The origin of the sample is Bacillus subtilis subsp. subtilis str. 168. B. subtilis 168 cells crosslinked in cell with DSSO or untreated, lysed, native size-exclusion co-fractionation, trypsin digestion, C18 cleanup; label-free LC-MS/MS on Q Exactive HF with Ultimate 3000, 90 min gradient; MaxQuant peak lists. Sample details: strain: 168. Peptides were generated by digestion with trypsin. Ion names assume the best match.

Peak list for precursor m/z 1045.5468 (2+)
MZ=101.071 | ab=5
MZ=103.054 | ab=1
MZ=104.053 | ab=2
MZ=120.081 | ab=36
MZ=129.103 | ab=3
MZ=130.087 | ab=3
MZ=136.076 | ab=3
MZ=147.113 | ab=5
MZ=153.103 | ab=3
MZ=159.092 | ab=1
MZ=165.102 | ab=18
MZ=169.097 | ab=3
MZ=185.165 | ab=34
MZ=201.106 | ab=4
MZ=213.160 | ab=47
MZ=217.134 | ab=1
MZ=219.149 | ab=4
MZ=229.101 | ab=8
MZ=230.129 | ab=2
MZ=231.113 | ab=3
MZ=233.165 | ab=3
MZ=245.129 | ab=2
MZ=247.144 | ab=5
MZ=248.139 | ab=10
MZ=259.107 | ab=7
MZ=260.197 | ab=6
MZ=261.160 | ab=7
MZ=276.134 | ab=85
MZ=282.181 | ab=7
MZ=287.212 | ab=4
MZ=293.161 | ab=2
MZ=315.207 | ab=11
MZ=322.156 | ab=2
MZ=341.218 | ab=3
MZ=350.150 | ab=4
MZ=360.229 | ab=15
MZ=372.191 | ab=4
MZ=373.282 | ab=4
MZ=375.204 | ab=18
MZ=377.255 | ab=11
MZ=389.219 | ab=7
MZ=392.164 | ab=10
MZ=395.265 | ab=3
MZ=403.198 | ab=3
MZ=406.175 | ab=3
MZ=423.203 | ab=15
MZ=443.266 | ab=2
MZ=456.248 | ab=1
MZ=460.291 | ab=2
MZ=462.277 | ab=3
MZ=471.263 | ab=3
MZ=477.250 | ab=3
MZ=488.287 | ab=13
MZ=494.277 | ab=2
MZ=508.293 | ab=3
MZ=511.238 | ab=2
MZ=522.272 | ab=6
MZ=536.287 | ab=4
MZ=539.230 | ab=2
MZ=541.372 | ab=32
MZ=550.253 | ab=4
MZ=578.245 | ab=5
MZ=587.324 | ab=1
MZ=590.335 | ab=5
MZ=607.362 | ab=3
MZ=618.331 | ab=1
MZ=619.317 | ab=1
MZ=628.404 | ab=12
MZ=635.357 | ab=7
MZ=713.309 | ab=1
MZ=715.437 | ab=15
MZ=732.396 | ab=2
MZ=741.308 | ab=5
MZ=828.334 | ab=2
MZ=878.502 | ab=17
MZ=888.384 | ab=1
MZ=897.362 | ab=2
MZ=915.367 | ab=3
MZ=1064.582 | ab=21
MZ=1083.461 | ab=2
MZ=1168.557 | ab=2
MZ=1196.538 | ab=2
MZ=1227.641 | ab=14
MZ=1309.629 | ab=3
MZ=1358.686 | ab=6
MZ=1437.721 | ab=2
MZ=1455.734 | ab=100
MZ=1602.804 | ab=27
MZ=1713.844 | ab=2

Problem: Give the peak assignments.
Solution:
  101.071 imm Q
  104.053 imm M
  120.081 imm F
  129.103 y1-18
  130.087 y1-17
  136.076 imm Y
  147.113 y1
  159.092 imm W
  169.097 internal PA
  185.165 a2
  201.106 internal PM-28
  213.160 b2
  217.134 internal FP-28
  219.149 internal VF-28
  229.101 internal PM
  245.129 internal FP
  247.144 internal VF
  248.139 internal FQ-28
  260.197 y2
  276.134 internal FQ
  282.181 internal PAL
  322.156 internal YW-28
  350.150 internal YW
  360.229 b3
  373.282 y3
  375.204 internal VFQ
  392.164 internal PMY
  395.265 internal PALL
  423.203 internal FQF
  460.291 a4
  471.263 b4-17
  488.287 b4
  522.272 internal VFQF
  539.230 internal FPMY
  541.372 y5
  578.245 internal PMYW
  607.362 a5
  618.331 b5-17
  628.404 y6
  635.357 b5
  715.437 y7
  741.308 internal PMYWY
  828.334 internal PMYWYS
  878.502 y8
  1064.582 y9
  1227.641 y10
  1358.686 y11
  1437.721 y12-18
  1455.734 y12
  1602.804 y13
  1713.844 y14-17

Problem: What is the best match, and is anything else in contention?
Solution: IVFQFPMYWYSSPALLK
Assignment confidence: firm, 99%

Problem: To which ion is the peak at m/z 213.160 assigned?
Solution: It is b2 at m/z 213.160: the first 2 residues (IV), charge 1+.

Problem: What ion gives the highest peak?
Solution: For m/z 1455.734, the assignment is y12: the last 12 residues (PMYWYSSPALLK), charge 1+.